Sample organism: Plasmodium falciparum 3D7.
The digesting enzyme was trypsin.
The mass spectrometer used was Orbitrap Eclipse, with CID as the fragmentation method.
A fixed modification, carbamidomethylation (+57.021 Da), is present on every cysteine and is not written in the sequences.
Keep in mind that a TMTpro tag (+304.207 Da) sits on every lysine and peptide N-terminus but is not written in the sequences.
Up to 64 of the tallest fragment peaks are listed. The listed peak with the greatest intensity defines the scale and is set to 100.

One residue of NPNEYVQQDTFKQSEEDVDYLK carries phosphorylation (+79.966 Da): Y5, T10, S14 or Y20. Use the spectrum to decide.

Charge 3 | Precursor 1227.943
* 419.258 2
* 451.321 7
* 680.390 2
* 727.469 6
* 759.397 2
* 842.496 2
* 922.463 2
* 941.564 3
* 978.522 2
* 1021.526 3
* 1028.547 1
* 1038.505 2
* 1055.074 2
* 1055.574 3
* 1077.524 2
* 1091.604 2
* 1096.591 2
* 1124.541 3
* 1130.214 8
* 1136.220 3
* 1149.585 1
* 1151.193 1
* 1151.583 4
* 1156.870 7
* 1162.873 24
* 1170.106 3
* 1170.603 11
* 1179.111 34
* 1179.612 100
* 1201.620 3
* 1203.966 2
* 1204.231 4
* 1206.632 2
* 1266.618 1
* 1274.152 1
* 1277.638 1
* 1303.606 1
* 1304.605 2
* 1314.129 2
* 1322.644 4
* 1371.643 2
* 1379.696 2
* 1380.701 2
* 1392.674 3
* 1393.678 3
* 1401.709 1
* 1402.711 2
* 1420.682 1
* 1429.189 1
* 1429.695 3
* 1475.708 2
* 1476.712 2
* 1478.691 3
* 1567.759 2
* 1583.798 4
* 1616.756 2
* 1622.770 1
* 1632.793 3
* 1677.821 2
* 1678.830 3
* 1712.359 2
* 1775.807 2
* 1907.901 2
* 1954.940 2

Putting the modification on T10 matches y12++ at 1055.074 and y9 at 1401.709; putting it on S14 does not. A modification at T10 accounts for b5 at 922.463, b6 at 1021.526 and b9 at 1392.674, whereas one at Y5 does not. y3 at 727.469, y4 at 842.496 and y5 at 941.564 will fit T10 but will not fit Y20. T10 carries the modification: NPNEYVQQDT[+79.9663]FKQSEEDVDYLK.

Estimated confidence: 98%
Peak identities: 451.321 y1, 727.469 y3, 842.496 y4, 941.564 y5, 1401.709 y9, 1055.074 y12++, 419.258 b1, 759.397 b4, 922.463 b5, 1021.526 b6, 1149.585 b7, 1277.638 b8, 1392.674 b9, 1420.682 b18++, 1096.591 y13-H3PO4++, 1322.644 y16-NH3++, 1475.708 b10-H3PO4, 1622.770 b11-H3PO4, 1304.605 b16-H2O++, 1429.189 b19-H3PO4++, 1055.574 y12++ M+1, 1393.678 b9 M+1, 1402.711 y9 M+1, 1429.695 b19-H3PO4++ M+1, 1476.712 b10-H3PO4 M+1